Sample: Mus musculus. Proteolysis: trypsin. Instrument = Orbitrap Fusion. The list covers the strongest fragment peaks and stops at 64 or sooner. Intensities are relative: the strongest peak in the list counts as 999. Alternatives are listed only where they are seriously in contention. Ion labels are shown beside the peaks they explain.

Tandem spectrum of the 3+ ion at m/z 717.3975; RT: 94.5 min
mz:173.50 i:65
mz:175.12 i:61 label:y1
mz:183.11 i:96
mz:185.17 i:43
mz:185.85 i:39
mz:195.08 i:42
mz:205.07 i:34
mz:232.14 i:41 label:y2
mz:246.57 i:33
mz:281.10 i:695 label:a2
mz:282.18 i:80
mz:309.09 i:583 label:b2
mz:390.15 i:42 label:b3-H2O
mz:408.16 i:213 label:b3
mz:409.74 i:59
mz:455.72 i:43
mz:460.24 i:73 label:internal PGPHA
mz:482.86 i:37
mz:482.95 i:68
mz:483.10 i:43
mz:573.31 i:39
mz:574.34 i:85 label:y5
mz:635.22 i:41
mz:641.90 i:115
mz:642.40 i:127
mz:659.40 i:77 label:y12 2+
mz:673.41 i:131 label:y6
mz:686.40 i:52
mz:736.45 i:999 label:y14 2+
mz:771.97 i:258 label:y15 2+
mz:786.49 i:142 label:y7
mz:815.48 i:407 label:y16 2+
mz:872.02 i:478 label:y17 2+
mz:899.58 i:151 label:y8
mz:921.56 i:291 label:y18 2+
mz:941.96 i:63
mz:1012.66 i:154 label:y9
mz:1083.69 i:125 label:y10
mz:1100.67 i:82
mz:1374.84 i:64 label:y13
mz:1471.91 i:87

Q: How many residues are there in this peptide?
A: It has 20 residues.

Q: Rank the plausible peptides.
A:
- C(cm)FVLSAPGPHALLLVTQLGR: 0.99

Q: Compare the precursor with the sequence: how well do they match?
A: Theory gives m/z 717.3979; the error is then -0.5 ppm.

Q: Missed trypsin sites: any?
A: No.